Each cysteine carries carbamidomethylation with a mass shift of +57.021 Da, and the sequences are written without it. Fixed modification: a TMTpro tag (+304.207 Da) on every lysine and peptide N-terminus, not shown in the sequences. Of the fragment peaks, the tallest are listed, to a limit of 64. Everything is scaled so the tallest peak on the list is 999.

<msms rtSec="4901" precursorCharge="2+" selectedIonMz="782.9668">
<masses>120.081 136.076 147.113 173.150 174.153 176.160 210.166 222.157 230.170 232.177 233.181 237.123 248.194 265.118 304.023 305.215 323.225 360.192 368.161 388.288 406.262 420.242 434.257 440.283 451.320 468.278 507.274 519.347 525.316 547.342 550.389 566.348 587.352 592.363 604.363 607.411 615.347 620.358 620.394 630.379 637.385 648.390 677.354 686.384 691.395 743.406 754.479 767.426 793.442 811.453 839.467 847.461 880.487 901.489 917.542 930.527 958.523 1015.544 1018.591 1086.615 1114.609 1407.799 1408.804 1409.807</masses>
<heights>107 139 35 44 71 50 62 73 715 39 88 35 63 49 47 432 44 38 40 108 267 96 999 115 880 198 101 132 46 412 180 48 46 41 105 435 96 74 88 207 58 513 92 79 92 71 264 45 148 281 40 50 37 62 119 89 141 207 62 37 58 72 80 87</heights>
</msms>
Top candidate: ELTYFGVK - 0.99
Modified residues: only the fixed ones | Elemental formula: C62[13C]14H119N11[15N]4O19 | Calculated monoisotopic mass: 1563.9158 Da | Bond coverage: 7 of 7 | Taxon: Rattus norvegicus | Precursor neutral mass: 1563.919 Da
Peak assignments: 451.320 -> y1, 550.389 -> y2, 607.411 -> y3, 754.479 -> y4, 917.542 -> y5, 1018.591 -> y6, 434.257 -> b1, 547.342 -> b2, 648.390 -> b3, 811.453 -> b4, 958.523 -> b5, 1015.544 -> b6, 1114.609 -> b7, 630.379 -> b3-18, 793.442 -> b4-18, 406.262 -> a1, 519.347 -> a2, 620.394 -> a3, 930.527 -> a5, 1086.615 -> a7, 237.123 -> internal TY-28, 265.118 -> internal TY, 368.161 -> internal YFG, 120.081 -> imm F, 136.076 -> imm Y, 305.215 -> tag ion

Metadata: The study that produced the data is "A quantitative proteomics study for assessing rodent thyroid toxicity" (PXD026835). Sample source (organism): Rattus norvegicus. Conditions of this sample: strain: Wistar (RjHan:WI), male; material: liver; fraction: 1. The enzyme used for digestion was trypsin. The measurements used Q Exactive HF as the mass spectrometer and HCD for fragmentation.